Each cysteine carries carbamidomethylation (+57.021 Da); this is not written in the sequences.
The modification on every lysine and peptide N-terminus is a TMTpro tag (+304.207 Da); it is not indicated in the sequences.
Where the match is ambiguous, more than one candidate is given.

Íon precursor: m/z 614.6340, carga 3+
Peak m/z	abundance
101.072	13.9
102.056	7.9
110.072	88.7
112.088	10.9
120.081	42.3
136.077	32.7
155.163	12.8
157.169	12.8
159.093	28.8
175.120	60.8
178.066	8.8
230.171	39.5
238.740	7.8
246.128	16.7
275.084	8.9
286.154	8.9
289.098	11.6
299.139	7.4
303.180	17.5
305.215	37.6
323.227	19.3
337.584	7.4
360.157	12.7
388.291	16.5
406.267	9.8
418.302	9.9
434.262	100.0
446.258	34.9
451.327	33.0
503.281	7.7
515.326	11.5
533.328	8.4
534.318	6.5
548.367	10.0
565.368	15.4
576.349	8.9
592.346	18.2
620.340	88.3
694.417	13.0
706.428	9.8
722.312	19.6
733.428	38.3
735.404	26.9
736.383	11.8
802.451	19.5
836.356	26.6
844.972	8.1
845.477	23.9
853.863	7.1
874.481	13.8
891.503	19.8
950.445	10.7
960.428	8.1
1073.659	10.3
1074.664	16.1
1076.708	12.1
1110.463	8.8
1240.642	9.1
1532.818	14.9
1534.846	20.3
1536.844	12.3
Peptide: EWLCLNCQMQR
Assignment confidence: high, 99%
PTMs: only the fixed ones | Chemical formula: C71[13C]7H125N21[15N]2O22S3 | Monoisotopic mass: 1840.8707 Da | Error: +5.1 ppm | Neutral mass: 1840.880 Da | Stretches of unproven order: C4-L5, C7-M9
Peak assignments:
101.072: imm(Q)
102.056: imm(E)
112.088: imm(R-NH3)
159.093: imm(W)
175.120: y1
286.154: y2-NH3
303.180: y2
305.215: whole tag
406.267: a1
434.262: b1
592.346: a2
620.340: b2
722.312: y5
733.428: b3
836.356: y6

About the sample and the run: Organism of origin: Mus musculus. The sample: material: medial prefrontal cortex. Peptides were generated by digestion with trypsin. Spectra were acquired on Orbitrap Fusion Lumos.